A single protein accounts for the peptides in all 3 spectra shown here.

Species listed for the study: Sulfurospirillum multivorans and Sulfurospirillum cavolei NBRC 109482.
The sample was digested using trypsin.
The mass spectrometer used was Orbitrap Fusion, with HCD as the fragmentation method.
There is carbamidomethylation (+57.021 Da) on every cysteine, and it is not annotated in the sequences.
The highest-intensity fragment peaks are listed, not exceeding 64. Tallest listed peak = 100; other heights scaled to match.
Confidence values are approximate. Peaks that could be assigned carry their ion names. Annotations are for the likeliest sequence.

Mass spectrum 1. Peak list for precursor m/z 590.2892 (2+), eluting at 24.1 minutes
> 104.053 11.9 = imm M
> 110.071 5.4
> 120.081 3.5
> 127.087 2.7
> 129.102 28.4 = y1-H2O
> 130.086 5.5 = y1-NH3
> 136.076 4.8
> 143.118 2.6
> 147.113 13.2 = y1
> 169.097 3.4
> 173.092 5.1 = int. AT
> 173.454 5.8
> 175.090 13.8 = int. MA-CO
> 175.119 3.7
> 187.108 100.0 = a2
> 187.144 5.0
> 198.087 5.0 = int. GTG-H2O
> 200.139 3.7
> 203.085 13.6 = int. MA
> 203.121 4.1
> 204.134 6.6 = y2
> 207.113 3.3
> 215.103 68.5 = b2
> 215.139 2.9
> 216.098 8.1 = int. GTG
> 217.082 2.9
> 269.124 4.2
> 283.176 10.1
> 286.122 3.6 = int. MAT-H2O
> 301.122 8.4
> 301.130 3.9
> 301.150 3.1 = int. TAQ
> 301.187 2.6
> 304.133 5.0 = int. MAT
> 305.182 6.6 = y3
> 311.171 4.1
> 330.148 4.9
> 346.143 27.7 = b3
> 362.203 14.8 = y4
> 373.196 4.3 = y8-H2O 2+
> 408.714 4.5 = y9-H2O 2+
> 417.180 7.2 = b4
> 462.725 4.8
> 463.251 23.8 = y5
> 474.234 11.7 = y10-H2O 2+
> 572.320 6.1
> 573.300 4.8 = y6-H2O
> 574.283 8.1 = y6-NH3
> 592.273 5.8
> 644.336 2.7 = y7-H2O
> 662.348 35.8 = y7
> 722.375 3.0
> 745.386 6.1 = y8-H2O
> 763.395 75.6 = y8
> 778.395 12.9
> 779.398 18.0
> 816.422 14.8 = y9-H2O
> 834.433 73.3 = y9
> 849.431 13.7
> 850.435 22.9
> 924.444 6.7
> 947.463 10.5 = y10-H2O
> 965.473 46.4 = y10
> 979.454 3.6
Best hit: DVMATAQTGTGK - 99%

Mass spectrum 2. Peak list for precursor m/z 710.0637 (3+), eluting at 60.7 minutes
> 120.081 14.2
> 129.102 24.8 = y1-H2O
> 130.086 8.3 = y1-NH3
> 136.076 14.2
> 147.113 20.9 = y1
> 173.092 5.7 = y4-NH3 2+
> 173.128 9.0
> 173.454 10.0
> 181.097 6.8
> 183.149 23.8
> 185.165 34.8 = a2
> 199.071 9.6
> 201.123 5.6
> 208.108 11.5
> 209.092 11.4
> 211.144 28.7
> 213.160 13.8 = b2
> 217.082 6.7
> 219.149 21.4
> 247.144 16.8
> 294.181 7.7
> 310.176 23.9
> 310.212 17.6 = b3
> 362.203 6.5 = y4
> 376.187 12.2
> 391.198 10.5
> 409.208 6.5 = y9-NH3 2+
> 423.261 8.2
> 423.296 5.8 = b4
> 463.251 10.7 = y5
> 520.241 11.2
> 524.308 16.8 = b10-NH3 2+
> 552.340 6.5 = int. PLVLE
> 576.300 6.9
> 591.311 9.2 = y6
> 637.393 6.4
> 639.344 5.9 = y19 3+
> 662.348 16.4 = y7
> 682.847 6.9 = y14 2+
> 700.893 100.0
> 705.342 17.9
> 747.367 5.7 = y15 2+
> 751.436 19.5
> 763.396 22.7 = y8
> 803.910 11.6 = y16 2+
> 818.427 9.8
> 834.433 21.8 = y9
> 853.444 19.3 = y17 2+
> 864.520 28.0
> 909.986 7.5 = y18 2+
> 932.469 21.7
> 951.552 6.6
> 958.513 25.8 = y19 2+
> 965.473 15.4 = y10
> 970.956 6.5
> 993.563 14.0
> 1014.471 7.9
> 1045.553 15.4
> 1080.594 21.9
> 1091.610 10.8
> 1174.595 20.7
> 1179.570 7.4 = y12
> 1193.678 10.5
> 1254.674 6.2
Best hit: VIPLVLEGKDVMATAQTGTGK - 99%
Looks chimeric with: VFELNIEAVDGSK, charge 2, m/z 710.87; its peaks: b2 247.144, b3 376.187, y6 576.300, y7 705.342, y8 818.427, y9 932.469, y10 1045.553, y11 1174.595

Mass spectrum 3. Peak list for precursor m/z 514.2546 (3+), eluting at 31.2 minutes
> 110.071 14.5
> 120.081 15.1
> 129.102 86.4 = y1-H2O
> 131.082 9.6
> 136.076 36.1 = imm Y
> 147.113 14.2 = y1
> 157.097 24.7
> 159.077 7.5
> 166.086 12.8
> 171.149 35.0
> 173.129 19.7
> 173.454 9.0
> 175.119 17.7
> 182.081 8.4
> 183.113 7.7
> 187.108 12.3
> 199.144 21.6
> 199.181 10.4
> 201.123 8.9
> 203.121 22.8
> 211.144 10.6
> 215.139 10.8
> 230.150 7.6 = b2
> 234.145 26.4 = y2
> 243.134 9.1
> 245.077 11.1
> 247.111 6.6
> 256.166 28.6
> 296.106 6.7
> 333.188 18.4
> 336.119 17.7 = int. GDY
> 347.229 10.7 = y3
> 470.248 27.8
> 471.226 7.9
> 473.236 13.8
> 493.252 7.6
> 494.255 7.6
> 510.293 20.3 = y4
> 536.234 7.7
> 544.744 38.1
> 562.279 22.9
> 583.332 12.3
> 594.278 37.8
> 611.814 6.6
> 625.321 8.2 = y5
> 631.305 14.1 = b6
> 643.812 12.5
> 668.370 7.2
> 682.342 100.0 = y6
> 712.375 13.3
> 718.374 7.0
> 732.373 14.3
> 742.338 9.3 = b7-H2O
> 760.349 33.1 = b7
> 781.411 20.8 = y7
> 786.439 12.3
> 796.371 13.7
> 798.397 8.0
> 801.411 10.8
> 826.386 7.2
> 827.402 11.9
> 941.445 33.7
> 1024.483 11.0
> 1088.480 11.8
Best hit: TKQSADEVGDYLSK - 99%
Looks chimeric with: GVVVVM(+15.99)NDEIHSAR, charge 3, m/z 514.60; its peaks: b2 157.097, y1 175.119, b3 256.166, y3 333.188, y4 470.248, y5 583.332, y6 712.375, y7 827.402, y8 941.445, y9 1088.480

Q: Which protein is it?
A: ATP-dependent RNA helicase RhlE (rhlE2, A0AA86APU0, Sulfurospirillum multivorans).

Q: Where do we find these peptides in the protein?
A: VIPLVLEGKDVMATAQTGTGK (31-51), DVMATAQTGTGK (40-51), TKQSADEVGDYLSK (254-267).

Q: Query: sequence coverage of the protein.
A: Coverage: 35 of 437 residues, 8%.